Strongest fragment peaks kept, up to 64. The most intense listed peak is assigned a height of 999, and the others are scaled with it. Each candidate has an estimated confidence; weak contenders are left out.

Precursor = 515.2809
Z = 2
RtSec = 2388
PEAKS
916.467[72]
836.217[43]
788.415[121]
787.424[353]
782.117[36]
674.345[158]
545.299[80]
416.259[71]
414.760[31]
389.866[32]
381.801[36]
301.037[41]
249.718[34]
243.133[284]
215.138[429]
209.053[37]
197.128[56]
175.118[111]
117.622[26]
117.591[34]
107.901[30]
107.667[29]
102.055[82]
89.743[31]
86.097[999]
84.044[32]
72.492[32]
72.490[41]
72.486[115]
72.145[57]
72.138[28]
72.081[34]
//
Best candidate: IELEEQIR (99%)
Mods: none; Chemical formula: C44H76N12O16; Mass error: -2.9 ppm; Explained intensity: 74%; Taxon: Nitrospira moscoviensis; Observed mass: 1028.547 Da; Residues the ladder does not order: Q6-I7
Fragment matches: 86.097 (imm(L/I)) | 215.138 (a2) | 787.424 (y6) | 243.133 (b2) | 674.345 (y5) | 175.118 (y1) | 102.055 (imm(E)) | 545.299 (y4) | 916.467 (y7) | 416.259 (y3) | 84.044 (imm(E-H2O))

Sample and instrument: The specimen is from Nitrospira moscoviensis. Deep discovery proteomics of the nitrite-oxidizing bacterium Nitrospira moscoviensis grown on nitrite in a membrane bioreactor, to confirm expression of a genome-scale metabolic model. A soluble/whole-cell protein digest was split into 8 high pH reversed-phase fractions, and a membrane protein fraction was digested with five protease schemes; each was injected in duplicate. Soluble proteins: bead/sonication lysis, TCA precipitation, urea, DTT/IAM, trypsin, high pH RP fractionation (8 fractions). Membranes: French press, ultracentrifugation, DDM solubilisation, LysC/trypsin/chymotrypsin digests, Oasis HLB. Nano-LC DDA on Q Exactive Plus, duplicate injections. Sample details: run type: fraction series; strain: M-1; genome: NZ_CP011801.1; material: cells; medium: NOB mineral salts medium with nitrite; setting: membrane bioreactor, steady state; extract: soluble protein fraction, high pH reversed-phase fractionated; fraction: high pH fraction 1. Cleavage enzyme: trypsin.